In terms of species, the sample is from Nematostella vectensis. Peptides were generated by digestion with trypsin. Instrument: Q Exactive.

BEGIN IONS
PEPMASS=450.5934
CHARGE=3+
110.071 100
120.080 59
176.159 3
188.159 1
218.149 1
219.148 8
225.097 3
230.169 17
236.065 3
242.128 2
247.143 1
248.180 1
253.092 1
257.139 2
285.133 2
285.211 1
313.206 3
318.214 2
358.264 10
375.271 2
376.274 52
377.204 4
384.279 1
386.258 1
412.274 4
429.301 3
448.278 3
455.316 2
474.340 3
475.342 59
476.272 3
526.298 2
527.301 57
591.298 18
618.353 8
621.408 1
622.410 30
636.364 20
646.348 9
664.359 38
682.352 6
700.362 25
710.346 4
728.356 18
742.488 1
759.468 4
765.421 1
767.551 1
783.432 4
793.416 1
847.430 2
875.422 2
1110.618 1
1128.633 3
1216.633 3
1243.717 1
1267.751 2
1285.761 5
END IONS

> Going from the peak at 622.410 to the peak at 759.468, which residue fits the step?
The separation is 137.058, consistent with histidine (H) at residue mass 137.059.

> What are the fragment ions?
- y(1), 376.274
- y(2), 475.342
- y(3), 622.410
- y(4), 759.468
- b(1), 377.204
- b(2), 476.272
- b(3), 591.298
- b(4), 728.356
- b(5), 875.422
- y(1)-H2O, 358.264
- b(2)-CH4SO, 412.274
- b(3)-CH4SO, 527.301
- b(4)-CH4SO, 664.359
- b(4)-H2O, 710.346
- a(2), 448.278
- a(4), 700.362
- a(5), 847.430
- int(FV-CO), 219.148
- int(DH-CO), 225.097
- int(FV), 247.143
- int(DH), 253.092
- int(HF-CO), 257.139
- int(HF), 285.133
- imm H, 110.071
- imm F, 120.080
- whole tag, 230.169

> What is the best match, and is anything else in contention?
(tmt)-M(ox)VDHFVK(tmt) - 99%

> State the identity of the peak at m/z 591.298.
m/z 591.298, ion b(3), the first 3 residues (MVD), charge 1+.

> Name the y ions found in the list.
y1, y2, y3 and y4.

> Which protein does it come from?
Uncharacterized protein (NEMVEDRAFT_v1g189485, A7SG65), residues 237 to 243.

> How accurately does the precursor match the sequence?
Calc. m/z 450.5932, error +0.4 ppm.